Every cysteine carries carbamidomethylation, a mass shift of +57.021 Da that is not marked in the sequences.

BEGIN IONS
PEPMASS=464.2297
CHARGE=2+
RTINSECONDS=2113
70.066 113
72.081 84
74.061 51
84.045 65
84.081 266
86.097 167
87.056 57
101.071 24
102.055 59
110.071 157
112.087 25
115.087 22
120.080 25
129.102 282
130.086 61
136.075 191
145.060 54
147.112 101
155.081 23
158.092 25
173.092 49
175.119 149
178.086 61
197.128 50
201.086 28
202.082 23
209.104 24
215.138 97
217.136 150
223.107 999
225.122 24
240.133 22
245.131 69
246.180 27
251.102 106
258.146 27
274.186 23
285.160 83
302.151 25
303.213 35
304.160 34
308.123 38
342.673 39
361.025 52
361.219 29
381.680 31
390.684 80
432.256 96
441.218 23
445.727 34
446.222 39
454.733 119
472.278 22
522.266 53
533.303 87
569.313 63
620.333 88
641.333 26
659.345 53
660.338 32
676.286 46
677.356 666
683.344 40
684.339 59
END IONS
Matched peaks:
ion	m/z
y1+	175.119
y2+	274.186
y3+	361.219
y4+	432.256
y5+	533.303
y6+	620.333
y7+	677.356
b2+	251.102
b3+	308.123
y1-NH3+	158.092
y7-H2O+	659.345
a2+	223.107
internal GS	145.060
internal TA-H2O	155.081
internal TA	173.092
internal ASV-H2O	240.133
internal ASV	258.146
immonium V	72.081
immonium T	74.061
immonium R-NH3	112.087
immonium Y	136.075
Proposed sequence: SYGSTASVR
Confidence: 0.99
Runners-up: none close
Modified residues: none; Calculated mass: 926.4458 Da; Mass error: -1.0 ppm; Bonds covered: 7 of 8; Observed mass: 926.445 Da

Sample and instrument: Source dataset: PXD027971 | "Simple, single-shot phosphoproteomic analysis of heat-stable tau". Species in the dataset: Macaca mulatta and Rattus norvegicus. Recorded for this sample: material: dorsolateral prefrontal cortex; time: 28.6 years of age; age group: aged; extract: heat-stable fraction, total lysate (unenriched). Digested with trypsin. The mass spectrometer was Q Exactive.